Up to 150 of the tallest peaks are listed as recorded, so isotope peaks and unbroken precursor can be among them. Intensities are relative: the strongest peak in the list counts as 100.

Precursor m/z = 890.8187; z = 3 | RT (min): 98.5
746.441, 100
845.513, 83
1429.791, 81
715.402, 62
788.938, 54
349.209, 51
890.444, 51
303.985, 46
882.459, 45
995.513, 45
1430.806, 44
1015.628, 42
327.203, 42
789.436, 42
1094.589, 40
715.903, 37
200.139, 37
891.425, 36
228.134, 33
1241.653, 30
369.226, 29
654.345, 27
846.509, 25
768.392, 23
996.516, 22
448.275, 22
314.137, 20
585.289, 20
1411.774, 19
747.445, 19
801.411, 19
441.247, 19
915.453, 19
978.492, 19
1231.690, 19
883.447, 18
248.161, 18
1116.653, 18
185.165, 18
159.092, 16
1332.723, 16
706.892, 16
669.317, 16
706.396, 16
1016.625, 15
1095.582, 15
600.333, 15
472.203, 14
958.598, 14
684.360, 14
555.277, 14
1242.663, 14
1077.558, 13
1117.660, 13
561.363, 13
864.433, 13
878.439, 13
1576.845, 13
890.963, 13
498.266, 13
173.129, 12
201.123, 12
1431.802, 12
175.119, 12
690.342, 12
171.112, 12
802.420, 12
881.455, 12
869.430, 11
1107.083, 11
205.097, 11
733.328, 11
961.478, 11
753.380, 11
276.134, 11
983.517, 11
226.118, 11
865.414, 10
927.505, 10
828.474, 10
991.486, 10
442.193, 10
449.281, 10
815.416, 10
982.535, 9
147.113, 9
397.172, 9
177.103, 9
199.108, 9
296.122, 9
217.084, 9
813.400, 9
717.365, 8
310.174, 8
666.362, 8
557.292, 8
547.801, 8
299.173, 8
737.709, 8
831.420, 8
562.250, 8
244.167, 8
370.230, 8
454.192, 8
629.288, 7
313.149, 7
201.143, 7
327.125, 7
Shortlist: {"NLVNPQSEIVFPTDTGIVGQIVTTK": "99%"}
Modified residues: none
Theoretical neutral mass: 2669.4276 Da
Explained intensity: 68%
Backbone bonds with an ion: 20 of 24
Source protein: Phosphodiesterase (pde6c, Q6P4P8)
Position in protein: 122-146
Species: Danio rerio
Measured neutral mass: 2669.434 Da
Peptide ends: one end was not made by the enzyme
Peaks accounted for:
mz,ion
147.113,y1
171.112,int. GI
173.129,int. VT-CO
199.108,int. PT
200.139,a2
201.123,int. VT
201.143,a2 isotope
217.084,int. SE
226.118,int. PQ
228.134,b2
248.161,y2
296.122,int. PTD-H2O
299.173,int. GQI
310.174,b3-NH3
313.149,int. PQS
314.137,int. PTD
327.203,b3
349.209,y3
441.247,b4
442.193,int. PQSE
448.275,y4
449.281,y4 isotope
472.203,int. PTDTG
555.277,int. PQSEI
561.363,y5
585.289,int. PTDTGI
654.345,int. PQSEIV
666.362,b6
706.396,y14-H2O++
706.892,y14-NH3++
715.402,y14++
715.903,y14++ isotope
746.441,y7
747.445,y7 isotope
753.380,b7
788.938,y15++
789.436,y15++ isotope
828.474,y8-NH3
845.513,y8
846.509,y8 isotope
864.433,b8-H2O
865.414,b8-NH3
958.598,y9
978.492,b9-NH3
995.513,b9
996.516,b9 isotope
1015.628,y10
1016.625,y10 isotope
1077.558,b10-NH3
1094.589,b10
1107.083,y21-NH3++
1116.653,y11
1117.660,y11 isotope
1231.690,y12
1241.653,b11
1242.663,b11 isotope
1332.723,y13
1411.774,y14-H2O
1429.791,y14
1430.806,y14 isotope
1431.802,y14 2nd isotope
1576.845,y15

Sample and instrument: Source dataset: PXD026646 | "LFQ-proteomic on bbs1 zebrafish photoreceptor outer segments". The biological source of the sample is Danio rerio. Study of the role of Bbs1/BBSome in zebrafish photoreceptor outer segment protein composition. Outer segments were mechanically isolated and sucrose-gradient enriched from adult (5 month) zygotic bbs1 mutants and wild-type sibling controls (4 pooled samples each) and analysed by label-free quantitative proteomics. Sample details: material: photoreceptor outer segments (retina); genotype: bbs1 knockout; time: adult, 5 months; extract: sucrose gradient enriched outer segments. The digest was prepared with trypsin. MS/MS on Q Exactive HF, fragmentation by HCD.